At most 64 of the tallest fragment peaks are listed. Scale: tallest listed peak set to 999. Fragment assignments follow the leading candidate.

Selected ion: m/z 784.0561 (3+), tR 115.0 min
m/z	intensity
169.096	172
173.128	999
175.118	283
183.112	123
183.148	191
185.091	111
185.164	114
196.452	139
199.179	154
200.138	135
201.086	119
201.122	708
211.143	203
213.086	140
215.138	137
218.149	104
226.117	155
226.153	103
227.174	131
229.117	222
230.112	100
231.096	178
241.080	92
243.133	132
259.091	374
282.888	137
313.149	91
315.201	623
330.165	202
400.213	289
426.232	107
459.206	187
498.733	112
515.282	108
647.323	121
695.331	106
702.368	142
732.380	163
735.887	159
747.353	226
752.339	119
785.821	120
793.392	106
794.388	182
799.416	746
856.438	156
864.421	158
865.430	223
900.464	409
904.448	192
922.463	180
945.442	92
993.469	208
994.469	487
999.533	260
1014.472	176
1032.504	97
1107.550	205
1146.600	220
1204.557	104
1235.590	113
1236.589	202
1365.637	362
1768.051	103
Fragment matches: 175.118 y1 +R, 702.368 y6, 799.416 y7 +P, 400.213 y7^2, 900.464 y8 +T, 999.533 y9 +V, 1146.600 y10 +F, 747.353 b7, 945.442 b9 +PT, 1204.557 b11 +C[+57.0215]V, 793.392 y14-18^2, 226.117 int. PAG
Rank 1: SSSDKLEPTC[+57.0215]VFVTPAGNWVR
Assignment confidence: 90%
PTMs: carbamidomethylation on C10
Mass error: +1.8 ppm
Share of listed intensity explained: 23%
Cleavages seen: 8 of 20
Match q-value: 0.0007
Protein's organism: Sparus aurata
Observed mass: 2349.146 Da
Stretches of unproven order: S1-E7, P8-T9, C10-V11, A16-V20

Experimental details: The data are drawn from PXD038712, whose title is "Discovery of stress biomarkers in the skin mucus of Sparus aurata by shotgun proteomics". Sample organism: Sparus aurata. Recorded for this sample: material: skin mucus; treatment: repeated net-handling. The proteins were cleaved with trypsin. The mass spectrometer was Q Exactive.